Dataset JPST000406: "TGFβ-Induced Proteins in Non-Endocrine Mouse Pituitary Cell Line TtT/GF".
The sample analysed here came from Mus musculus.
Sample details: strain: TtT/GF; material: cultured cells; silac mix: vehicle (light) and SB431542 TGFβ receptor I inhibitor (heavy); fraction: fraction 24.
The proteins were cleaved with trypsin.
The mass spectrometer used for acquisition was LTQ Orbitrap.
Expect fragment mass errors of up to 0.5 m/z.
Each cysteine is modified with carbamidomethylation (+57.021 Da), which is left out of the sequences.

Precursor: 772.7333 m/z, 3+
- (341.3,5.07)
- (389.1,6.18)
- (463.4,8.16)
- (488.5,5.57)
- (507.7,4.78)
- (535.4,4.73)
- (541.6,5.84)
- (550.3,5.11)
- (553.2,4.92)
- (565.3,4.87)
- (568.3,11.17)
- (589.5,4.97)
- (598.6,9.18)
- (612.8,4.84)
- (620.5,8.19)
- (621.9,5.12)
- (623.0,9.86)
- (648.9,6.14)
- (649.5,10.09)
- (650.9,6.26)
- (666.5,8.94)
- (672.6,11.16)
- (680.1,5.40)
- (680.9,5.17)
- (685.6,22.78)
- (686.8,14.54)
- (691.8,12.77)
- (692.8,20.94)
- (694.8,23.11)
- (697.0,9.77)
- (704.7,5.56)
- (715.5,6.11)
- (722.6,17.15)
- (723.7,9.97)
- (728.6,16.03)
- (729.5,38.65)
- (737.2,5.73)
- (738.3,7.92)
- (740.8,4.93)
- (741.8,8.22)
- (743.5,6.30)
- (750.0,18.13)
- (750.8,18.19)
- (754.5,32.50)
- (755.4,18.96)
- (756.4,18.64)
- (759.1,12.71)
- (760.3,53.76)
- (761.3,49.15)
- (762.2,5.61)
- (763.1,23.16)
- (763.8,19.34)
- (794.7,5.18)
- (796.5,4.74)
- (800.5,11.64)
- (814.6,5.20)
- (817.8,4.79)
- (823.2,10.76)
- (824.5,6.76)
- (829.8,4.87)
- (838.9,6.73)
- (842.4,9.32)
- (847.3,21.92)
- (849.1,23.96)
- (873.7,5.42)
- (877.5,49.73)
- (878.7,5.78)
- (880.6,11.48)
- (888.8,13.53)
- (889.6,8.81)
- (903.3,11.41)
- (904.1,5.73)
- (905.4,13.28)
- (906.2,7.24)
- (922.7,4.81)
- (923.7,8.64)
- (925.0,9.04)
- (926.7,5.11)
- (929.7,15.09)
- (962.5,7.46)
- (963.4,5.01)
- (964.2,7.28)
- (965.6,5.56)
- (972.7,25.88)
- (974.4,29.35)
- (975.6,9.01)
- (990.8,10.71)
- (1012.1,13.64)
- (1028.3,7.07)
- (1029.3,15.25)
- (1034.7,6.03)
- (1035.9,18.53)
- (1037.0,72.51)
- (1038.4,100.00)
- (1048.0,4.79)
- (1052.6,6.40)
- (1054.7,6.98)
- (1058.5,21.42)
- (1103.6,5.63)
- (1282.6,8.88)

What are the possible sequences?
LQGAHLTSILSHEEQMFVNR(+6.02)
Confidence: high
Close rivals: none

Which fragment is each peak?
ion	m/z
y18++	1038.4
y12++	754.5
y16++	974.4
y14++	849.1
b13++	694.8
y8	1058.5
b14-H2O++	750.0
b16++	888.8
y15++	905.4
b14++	759.1
y6	800.5
b15++	823.2
y10	1282.6
b6	620.5
b13+++	463.4
b10	1034.7

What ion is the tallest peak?
Ion: y18++. m/z: 1038.4. Corresponds to the last 18 residues (GAHLTSILSHEEQMFVNR), charge 2+.